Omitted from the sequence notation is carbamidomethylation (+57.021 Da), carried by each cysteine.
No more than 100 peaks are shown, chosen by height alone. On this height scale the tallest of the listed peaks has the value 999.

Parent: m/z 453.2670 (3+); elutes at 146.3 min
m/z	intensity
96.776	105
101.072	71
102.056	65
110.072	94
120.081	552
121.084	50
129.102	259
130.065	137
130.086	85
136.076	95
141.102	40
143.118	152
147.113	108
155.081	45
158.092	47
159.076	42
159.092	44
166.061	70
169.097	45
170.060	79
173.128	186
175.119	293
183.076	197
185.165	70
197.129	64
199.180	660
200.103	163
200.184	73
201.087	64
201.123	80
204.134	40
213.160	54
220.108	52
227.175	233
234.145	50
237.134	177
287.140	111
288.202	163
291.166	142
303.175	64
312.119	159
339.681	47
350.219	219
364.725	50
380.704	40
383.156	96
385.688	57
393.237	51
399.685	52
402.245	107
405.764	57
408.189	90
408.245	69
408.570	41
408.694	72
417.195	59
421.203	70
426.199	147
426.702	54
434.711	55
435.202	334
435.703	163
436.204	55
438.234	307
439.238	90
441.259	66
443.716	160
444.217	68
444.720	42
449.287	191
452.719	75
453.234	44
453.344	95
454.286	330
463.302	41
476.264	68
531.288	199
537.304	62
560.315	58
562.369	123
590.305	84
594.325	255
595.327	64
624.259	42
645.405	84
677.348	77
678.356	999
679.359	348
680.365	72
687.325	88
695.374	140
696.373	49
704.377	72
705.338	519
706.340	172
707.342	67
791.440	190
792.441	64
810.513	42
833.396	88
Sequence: VHLVLTTGVFGSK
Confidence in the match: high
Molecular formula: C63H104N16O17
Error: +1.9 ppm
Matched intensity: 25%
Backbone bonds with an ion: 11 of 12
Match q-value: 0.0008
Annotated peaks:
110.072 immonium H
120.081 immonium F
121.084 immonium F isotope
129.102 y1-H2O+
130.086 y1-NH3+
147.113 y1+
234.145 y2+
237.134 b2+
291.166 y3+
350.219 b3+
402.245 b8-H2O++
438.234 y4+
439.238 y4+ isotope
449.287 b4+
463.302 int(HLVL)
537.304 y5+
562.369 b5+
594.325 y6+
595.327 y6+ isotope
645.405 b6-H2O+
695.374 y7+
696.373 y7+ isotope

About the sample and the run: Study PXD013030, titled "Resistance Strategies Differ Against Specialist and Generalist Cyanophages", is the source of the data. Experimental condition: organism: Synechococcus; treatment: cyanophage infection. Proteins were subjected to digestion with trypsin. MS/MS on Q Exactive, fragmentation by HCD.